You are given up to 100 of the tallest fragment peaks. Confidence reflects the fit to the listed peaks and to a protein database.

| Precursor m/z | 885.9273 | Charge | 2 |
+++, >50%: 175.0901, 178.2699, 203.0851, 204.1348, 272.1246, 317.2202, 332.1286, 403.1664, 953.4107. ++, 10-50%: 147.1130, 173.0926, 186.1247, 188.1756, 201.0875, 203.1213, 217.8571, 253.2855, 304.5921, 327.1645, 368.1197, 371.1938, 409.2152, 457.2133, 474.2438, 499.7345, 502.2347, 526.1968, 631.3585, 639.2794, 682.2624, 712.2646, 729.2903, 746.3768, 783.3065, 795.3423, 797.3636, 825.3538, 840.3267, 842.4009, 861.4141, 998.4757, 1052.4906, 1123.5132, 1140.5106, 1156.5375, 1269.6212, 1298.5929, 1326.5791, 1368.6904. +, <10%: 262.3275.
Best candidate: MAEAVLGTHDDWQIGK
Probability: 99%
Molecular formula: C77H119N21O25S
Calculated mass: 1769.8407 Da
Precursor mass error: -0.4 ppm
Matched intensity: 62%
Cleavages seen: 13 of 15
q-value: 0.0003
Interpreted peaks: 147.1130 is y1, 173.0926 is internal AE-CO, 175.0901 is a2, 186.1247 is y2-H2O, 201.0875 is internal AE, 203.0851 is b2, 204.1348 is y2, 272.1246 is internal AEA, 317.2202 is y3, 332.1286 is b3, 368.1197 is internal HDD, 371.1938 is internal AEAV, 403.1664 is b4, 499.7345 is y8²⁺, 502.2347 is b5, 631.3585 is y5, 746.3768 is y6, 861.4141 is y7, 998.4757 is y8, 1140.5106 is b11, 1156.5375 is y10, 1269.6212 is y11, 1298.5929 is a12, 1326.5791 is b12, 1368.6904 is y12

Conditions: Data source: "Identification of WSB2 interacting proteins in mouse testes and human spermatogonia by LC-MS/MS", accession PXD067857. Species listed for the study: Homo sapiens and Mus musculus. Sample details: material: testis lysate; treatment: anti-WSB2 pull-down. Digestion enzyme: trypsin. Instrument used: Orbitrap Fusion Lumos. Fragments with a clear isotope pattern were recalculated as singly charged ions.